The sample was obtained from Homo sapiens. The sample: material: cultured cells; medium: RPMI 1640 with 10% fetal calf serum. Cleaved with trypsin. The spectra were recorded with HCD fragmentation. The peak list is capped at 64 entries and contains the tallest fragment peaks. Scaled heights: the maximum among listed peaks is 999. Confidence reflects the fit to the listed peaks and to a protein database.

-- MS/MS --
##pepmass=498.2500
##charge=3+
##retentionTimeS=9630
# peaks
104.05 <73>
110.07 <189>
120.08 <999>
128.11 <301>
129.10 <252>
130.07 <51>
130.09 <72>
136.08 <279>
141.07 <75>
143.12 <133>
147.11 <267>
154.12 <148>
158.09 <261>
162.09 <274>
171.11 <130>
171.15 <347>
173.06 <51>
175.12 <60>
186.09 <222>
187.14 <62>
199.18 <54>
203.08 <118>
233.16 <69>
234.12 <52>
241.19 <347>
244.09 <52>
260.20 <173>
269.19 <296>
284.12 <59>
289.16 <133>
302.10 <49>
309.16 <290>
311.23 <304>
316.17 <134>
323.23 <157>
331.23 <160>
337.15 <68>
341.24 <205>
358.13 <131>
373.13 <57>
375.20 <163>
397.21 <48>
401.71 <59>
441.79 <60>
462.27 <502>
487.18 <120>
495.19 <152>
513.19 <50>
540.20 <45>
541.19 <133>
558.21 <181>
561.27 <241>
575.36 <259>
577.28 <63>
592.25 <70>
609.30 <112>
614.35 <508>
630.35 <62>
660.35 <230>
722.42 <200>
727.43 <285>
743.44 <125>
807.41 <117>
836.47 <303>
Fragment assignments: 104.05 (imm M), 120.08 (imm F), 129.10 (y1-H2O), 130.09 (y1-NH3), 147.11 (y1), 158.09 (a2), 186.09 (b2), 244.09 (internal-AGD), 260.20 (y2), 302.10 (internal-GDE), 316.17 (internal-IMA), 331.23 (y3), 358.13 (b4), 373.13 (internal-AGDE), 375.20 (internal-NFI), 462.27 (y4), 487.18 (b5), 540.20 (b6-H2O), 541.19 (b6-NH3), 558.21 (b6), 575.36 (y5), 722.42 (y6), 836.47 (y7)
Suggested sequence: NAGDEAVNFIMAIK, 90%
Mods: none | Precursor mass error: -7.4 ppm | Matched intensity: 43% | Bonds covered: 11 of 13 | Protein: 1,25-dihydroxyvitamin D(3) 24-hydroxylase, mitochondrial (CYP24A1, Q07973) | Protein positions: 230-243 | Protein's organism: Homo sapiens | Order taken from the database: N1-A2, G3-D4